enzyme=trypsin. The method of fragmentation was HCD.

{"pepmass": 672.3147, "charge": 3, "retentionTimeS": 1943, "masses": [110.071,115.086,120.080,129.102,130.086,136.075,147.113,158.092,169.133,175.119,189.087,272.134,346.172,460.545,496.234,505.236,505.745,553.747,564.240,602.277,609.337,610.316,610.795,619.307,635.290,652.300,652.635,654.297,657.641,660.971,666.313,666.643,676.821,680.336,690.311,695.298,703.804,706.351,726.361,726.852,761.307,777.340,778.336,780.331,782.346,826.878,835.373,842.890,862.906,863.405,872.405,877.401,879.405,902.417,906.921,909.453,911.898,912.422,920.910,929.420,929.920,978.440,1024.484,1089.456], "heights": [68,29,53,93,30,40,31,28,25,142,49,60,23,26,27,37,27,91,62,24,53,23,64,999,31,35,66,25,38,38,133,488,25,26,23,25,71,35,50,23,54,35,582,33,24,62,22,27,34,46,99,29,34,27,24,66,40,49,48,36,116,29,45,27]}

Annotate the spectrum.
619.31: y10(2+); 778.34: b6; 666.64: prec-NH3(3+); 175.12: y1; 666.31: prec-H2O(3+); 929.92: y15(2+); 872.41: y14(2+); 553.75: b9(2+); 703.80: b11(2+); 110.07: H immonium; 909.45: y7; 610.80: y10-NH3(2+); 826.88: b13(2+); 564.24: b4; 272.13: b2; 761.31: b6-NH3; 609.34: y5; 120.08: F immonium; 726.36: y12(2+); 189.09: internal TS; 920.91: b15(2+); 863.41: y14-H2O(2+); 1024.48: y8; 136.08: Y immonium; 911.90: b15-H2O(2+); 777.34: b12(2+); 877.40: b14(2+); 158.09: y1-NH3; 1089.46: b9-NH3; 496.23: b8(2+); 676.82: y11(2+); 695.30: b11-NH3(2+); 346.17: y3-NH3

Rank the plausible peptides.
* RDYEVDGRDYHFVTSR	confident

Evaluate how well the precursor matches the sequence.
Expected m/z 672.3170; deviation -3.5 ppm.

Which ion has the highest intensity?
The ion y10(2+) accounts for m/z 619.307: the last 10 residues (GRDYHFVTSR), charge 2+.

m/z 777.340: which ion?
Identity of m/z 777.340: b12(2+) - the first 12 residues (RDYEVDGRDYHF), charge 2+.